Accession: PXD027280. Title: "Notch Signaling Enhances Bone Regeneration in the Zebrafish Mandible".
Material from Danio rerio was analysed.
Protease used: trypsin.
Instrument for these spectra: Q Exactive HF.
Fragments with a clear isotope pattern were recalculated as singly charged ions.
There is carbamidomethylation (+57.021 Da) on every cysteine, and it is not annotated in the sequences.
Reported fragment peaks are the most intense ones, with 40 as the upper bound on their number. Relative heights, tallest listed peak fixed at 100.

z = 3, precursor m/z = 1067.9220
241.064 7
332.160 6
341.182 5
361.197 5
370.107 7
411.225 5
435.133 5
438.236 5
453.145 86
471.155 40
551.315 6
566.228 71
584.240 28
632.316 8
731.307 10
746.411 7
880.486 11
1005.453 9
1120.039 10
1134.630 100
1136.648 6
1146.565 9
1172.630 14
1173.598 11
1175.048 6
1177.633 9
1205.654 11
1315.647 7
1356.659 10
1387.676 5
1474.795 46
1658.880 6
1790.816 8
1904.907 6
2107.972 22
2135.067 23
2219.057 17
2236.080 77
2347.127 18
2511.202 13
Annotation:
ion	m/z
internal PTAA	341.182
internal EIPA	411.225
internal PPTAA	438.236
internal PPTAAL	551.315
b8	880.486
y12	1134.630
b11	1177.633
y13	1205.654
y16	1474.795
Candidate: QVEIPALEPVTPPTAALPTAAPPTAGSAPPALR
Assignment confidence: 0.60
Alternative assignments: none of these, probability 0.40
Observed mass: 3200.744 Da